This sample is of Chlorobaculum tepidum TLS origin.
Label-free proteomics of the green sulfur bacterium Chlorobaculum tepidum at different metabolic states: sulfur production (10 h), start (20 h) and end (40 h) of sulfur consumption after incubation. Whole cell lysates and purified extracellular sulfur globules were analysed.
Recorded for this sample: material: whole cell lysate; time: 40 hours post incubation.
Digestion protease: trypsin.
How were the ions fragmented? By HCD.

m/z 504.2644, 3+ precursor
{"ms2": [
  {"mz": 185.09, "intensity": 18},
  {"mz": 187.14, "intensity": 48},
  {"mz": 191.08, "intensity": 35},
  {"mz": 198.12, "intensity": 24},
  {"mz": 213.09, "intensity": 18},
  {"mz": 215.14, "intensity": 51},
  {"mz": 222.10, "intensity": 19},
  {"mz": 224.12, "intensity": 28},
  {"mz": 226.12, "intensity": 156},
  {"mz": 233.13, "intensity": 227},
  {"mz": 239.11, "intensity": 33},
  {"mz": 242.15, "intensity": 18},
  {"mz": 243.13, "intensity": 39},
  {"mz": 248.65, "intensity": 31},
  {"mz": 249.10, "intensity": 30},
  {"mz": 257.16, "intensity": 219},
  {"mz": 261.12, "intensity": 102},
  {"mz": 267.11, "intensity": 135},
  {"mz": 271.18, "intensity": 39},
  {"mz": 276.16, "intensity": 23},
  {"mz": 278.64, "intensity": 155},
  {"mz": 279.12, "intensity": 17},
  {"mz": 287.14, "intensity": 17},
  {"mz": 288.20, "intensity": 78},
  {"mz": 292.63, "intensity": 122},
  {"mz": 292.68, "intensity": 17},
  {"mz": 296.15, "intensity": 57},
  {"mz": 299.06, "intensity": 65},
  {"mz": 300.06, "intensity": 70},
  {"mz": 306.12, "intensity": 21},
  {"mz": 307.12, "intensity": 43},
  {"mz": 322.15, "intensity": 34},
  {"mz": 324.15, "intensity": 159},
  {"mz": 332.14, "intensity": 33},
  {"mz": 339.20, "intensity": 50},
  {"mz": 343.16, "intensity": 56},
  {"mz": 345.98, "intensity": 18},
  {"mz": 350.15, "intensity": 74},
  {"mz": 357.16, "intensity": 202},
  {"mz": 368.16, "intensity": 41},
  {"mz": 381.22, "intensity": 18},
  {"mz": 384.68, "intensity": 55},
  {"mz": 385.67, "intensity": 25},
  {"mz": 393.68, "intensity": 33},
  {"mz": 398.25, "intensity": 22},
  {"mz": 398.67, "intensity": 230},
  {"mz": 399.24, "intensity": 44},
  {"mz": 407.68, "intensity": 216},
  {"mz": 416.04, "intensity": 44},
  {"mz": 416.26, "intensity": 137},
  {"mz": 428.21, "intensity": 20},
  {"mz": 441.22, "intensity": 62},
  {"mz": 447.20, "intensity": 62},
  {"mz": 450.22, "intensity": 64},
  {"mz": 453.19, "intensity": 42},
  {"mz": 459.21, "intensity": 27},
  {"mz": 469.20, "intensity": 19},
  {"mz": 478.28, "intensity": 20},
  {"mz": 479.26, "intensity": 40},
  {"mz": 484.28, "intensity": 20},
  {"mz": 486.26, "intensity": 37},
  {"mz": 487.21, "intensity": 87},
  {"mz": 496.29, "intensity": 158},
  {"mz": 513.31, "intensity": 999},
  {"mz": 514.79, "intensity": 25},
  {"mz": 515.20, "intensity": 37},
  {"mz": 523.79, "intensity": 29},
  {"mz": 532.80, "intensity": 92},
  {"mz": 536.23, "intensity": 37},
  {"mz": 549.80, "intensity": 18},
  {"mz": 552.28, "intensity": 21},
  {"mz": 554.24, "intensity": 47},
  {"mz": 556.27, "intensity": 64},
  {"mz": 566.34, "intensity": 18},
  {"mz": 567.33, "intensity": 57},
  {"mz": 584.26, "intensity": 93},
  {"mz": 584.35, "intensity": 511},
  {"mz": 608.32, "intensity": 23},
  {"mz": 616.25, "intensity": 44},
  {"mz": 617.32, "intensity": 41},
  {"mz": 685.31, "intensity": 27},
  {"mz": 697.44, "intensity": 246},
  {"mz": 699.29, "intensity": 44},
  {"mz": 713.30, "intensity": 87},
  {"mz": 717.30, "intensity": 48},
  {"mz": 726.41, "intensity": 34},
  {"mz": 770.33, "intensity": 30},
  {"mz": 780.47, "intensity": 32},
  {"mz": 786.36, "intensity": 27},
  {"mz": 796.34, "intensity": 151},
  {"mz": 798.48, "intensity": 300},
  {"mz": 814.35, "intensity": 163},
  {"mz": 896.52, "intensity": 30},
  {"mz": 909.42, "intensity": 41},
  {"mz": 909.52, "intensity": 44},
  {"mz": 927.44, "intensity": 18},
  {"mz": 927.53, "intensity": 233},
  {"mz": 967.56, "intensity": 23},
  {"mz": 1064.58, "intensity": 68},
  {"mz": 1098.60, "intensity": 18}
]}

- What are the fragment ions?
  288.20 [y2], 416.26 [y3], 513.31 [y4], 257.16 [y4(2+)], 584.35 [y5], 292.68 [y5(2+)], 697.44 [y6], 798.48 [y7], 927.53 [y8], 1064.58 [y9], 532.80 [y9(2+)], 261.12 [b2], 447.20 [b3], 584.26 [b4], 292.63 [b4(2+)], 713.30 [b5], 357.16 [b5(2+)], 814.35 [b6], 407.68 [b6(2+)], 927.44 [b7], 271.18 [y2-NH3], 398.25 [y3-H2O], 399.24 [y3-NH3], 496.29 [y4-NH3], 248.65 [y4-NH3(2+)], 567.33 [y5-NH3], 780.47 [y7-H2O], 909.52 [y8-H2O], 523.79 [y9-H2O(2+)], 617.32 [y10-NH3(2+)], 796.34 [b6-H2O], 398.67 [b6-H2O(2+)], 909.42 [b7-H2O], 233.13 [a2], 556.27 [a4], 685.31 [a5], 786.36 [a6], 187.14 [internal TI-CO], 198.12 [internal PQ-CO], 215.14 [internal TI], 226.12 [internal PQ], 239.11 [internal HE-CO], 242.15 [internal QI], 249.10 [internal HE-H2O], 267.11 [internal HE], 296.15 [internal WH-CO], 324.15 [internal WH], 339.20 [internal PQI], 350.15 [internal HET-H2O], 368.16 [internal HET], 453.19 [internal WHE], 487.21 [internal YWH], 554.24 [internal WHET], 616.25 [internal YWHE]

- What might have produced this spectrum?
  PYWHETIAPQIR
ID confidence: very strong, 99%
Other possibilities: n/a

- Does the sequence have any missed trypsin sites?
  Count: 0.

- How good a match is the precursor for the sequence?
  The calculated m/z comes out at 504.2649, for an error of -1.0 ppm.

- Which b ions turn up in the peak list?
  b2, b3, b4, b5, b6 and b7.

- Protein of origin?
  2,3-bisphosphoglycerate-dependent phosphoglycerate mutase (gpmA, Q8KFC8), residues 161 to 172.